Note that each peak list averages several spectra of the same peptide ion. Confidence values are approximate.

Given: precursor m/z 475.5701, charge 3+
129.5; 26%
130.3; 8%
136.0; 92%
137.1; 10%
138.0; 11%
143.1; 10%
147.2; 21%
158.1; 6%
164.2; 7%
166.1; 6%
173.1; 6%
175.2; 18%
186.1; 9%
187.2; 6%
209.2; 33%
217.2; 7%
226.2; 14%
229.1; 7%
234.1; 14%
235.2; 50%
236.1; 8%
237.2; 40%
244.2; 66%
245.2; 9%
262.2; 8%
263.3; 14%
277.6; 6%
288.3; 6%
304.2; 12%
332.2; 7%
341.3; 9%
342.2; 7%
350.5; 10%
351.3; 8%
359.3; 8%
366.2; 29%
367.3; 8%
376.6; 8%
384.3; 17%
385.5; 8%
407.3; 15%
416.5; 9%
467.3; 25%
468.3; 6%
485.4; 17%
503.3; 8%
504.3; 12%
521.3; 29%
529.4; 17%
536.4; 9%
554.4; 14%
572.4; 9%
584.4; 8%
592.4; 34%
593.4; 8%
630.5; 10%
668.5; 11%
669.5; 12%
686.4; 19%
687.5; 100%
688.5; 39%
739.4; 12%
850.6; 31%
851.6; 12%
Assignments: 147.2 = y1; 244.2 = y2; 407.3 = y3; 521.3 = y4; 592.4 = y5; 739.4 = y6; 237.2 = b2; 384.3 = b3; 485.4 = b4; 572.4 = b5; 686.4 = b6; 226.2 = y2-H2O; 503.3 = y4-H2O; 504.3 = y4-NH3; 366.2 = b3-H2O; 467.3 = b4-H2O; 554.4 = b5-H2O; 209.2 = a2; 136.0 = imm. Y; 367.3 = b3-H2O 13C; 468.3 = b4-H2O 13C; 593.4 = y5 13C
Possible peptides:
* HVFTSNFANYPK (very strong)
Chemical formula: C67H93N17O18
Theoretical neutral mass: 1423.6884 Da
Stretches of unproven order: H1-V2

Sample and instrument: Sample from Zea mays. The fragmentation method was HCD. Expect fragment mass errors of up to 0.5 m/z.